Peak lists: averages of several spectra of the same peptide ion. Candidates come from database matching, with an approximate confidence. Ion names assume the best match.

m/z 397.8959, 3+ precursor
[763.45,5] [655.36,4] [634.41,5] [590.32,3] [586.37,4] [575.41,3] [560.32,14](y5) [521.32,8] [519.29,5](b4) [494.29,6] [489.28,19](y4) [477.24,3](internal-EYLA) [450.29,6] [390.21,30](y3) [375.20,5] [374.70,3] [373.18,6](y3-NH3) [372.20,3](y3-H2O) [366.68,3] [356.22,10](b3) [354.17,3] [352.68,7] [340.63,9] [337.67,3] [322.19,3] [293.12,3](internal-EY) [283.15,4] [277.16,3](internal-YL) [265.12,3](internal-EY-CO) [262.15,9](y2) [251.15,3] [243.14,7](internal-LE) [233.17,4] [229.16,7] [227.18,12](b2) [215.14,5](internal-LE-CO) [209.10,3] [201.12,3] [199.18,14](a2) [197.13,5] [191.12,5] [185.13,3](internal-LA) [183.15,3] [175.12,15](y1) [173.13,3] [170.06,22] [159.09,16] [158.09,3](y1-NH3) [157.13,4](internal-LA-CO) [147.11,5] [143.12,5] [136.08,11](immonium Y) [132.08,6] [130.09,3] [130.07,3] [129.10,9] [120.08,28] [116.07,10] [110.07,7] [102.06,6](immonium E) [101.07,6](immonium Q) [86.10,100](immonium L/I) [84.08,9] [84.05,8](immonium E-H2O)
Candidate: ILEYLAVQSR (prob. 99%)
Mods: none
Chemical formula: C54H90N14O16
Bond coverage: 8 of 9
Source protein: Lon protease (lon, P0A9M0)
Protein positions: 334-343
Order taken from the database: none

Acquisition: The sample is from Escherichia coli. Peptides were fragmented with HCD.